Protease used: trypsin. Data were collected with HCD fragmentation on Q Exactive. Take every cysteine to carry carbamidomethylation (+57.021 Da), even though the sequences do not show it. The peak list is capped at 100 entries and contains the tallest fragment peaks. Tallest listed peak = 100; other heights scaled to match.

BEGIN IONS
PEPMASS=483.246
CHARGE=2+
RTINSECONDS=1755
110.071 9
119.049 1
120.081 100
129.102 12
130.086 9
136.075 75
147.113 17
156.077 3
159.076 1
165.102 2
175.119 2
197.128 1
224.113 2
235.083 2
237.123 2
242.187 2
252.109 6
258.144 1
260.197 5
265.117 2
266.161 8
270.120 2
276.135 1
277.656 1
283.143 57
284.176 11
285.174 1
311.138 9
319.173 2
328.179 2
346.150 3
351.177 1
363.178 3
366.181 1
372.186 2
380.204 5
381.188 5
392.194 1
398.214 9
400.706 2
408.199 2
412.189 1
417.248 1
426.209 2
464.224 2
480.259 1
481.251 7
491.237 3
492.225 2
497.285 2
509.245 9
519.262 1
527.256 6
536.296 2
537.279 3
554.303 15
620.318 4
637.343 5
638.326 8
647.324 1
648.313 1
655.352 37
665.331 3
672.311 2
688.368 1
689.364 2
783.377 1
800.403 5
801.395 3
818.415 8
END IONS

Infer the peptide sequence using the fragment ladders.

Neutral mass 964.477 Da (precursor m/z 483.246, 2+).

Series: y; read from: C-terminus; start: water plus a proton (19.018):
y1 175.119: +156.101 = R
y3 417.248: +242.129 = a gap consistent with E + L/I, or K + N
y4 554.303: +137.055 = H
y5 655.352: +101.049 = T
y6 818.415: +163.063 = Y
Between the last y ion and the whole peptide (MH+): 147.07 = F

b ions read from the N-terminal end; the starting point is a proton (1.007):
b2 311.138: +310.131 = a gap consistent with F + Y
b3 412.189: +101.051 = T

Result: FYTH<242.129>R, incomplete where a mass is shown.

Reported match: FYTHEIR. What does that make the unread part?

The gap of 242.129 is EI, calculated 242.127.
Whole peptide: calculated 964.477 Da, measured 964.477.

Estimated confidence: very likely
Assigned peaks: 110.071 -> imm. H, 120.081 -> imm. F, 136.075 -> imm. Y, 175.119 -> y(1), 237.123 -> int(YT-CO), 265.117 -> int(YT), 277.656 -> y(4)++, 283.143 -> a(2), 311.138 -> b(2), 319.173 -> y(5)-H2O++, 328.179 -> y(5)++, 400.706 -> y(6)-H2O++, 412.189 -> b(3), 417.248 -> y(3), 536.296 -> y(4)-H2O, 537.279 -> y(4)-NH3, 554.303 -> y(4), 637.343 -> y(5)-H2O, 638.326 -> y(5)-NH3, 655.352 -> y(5), 800.403 -> y(6)-H2O, 801.395 -> y(6)-NH3, 818.415 -> y(6)